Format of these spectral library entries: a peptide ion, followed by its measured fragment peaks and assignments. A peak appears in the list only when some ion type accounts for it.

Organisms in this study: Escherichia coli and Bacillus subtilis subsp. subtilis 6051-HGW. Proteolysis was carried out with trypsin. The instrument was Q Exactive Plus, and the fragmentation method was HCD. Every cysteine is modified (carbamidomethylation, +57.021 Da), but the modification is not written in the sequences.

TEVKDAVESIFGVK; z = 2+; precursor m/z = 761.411
1) [120.0809, 14] [imm F]
2) [129.1023, 100] [y1-H2O]
3) [130.0864, 16] [y1-NH3]
4) [147.1126, 18] [y1]
5) [203.1023, 28] [a2]
6) [228.1696, 31] [y2-H2O]
7) [231.0973, 96] [b2]
8) [246.1815, 6] [y2]
9) [303.2004, 13] [y3]
10) [330.1665, 14] [b3]
11) [343.1992, 7] [internal VKD]
12) [450.2715, 16] [y4]
13) [573.2897, 8] [b5]
14) [596.8286, 35] [y11 2+]
15) [646.3661, 40] [y12 2+]
16) [650.3823, 17] [y6]
17) [743.3822, 6] [b7]
18) [752.4052, 13] [prec-H2O 2+]
19) [779.4241, 30] [y7]
20) [878.4910, 19] [y8]
21) [949.5348, 30] [y9]
22) [1047.5454, 5] [y10-NH3]
23) [1064.5614, 91] [y10]
24) [1192.6547, 35] [y11]
25) [1276.6289, 6] [b12]
26) [1291.7173, 8] [y12]
Confidence in the match: very strong, 99%

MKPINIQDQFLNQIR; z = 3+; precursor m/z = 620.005
1) [86.0970, 100] [imm L/I]
2) [87.0556, 2] [imm N]
3) [101.0712, 9] [imm Q]
4) [104.0534, 16] [imm M]
5) [120.0808, 18] [imm F]
6) [175.1188, 20] [y1]
7) [183.1494, 5] [internal PI-CO]
8) [200.1395, 5] [internal IN-CO]
9) [211.1445, 6] [internal PI]
10) [228.1339, 2] [internal IN]
11) [244.0934, 5] [internal QD]
12) [260.1424, 6] [b2]
13) [288.2010, 2] [y2]
14) [325.1871, 12] [internal PIN]
15) [416.2623, 12] [y3]
16) [438.2720, 3] [internal PINI]
17) [513.2782, 8] [y4-NH3]
18) [530.3046, 51] [y4]
19) [567.2937, 2] [b5-NH3]
20) [643.3875, 21] [y5]
21) [790.4568, 18] [y6]
22) [918.5113, 2] [y7]
23) [1033.5337, 5] [y8]
Confidence in the match: very strong, 99%

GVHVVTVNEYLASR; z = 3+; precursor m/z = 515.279
1) [110.0709, 31] [imm H]
2) [129.1015, 32] [a2]
3) [136.0758, 75] [imm Y]
4) [157.1327, 8] [internal LA-CO]
5) [158.0922, 7] [y1-NH3]
6) [173.1277, 9] [internal VT-CO]
7) [175.1188, 79] [y1]
8) [185.1285, 10] [internal LA]
9) [201.1231, 32] [internal VT]
10) [262.1511, 9] [y2]
11) [294.1548, 29] [b3]
12) [333.1869, 84] [y3]
13) [336.2030, 8] [internal VHV]
14) [393.2235, 44] [b4]
15) [446.2709, 100] [y4]
16) [492.2920, 10] [b5]
17) [575.3310, 29] [b6-H2O]
18) [593.3414, 34] [b6]
19) [609.3373, 66] [y5]
20) [674.3976, 14] [b7-H2O]
21) [692.4108, 10] [b7]
22) [738.3814, 17] [y6]
23) [806.4566, 10] [b8]
24) [852.4235, 28] [y7]
25) [935.4905, 26] [b9]
Confidence in the match: very strong, 99%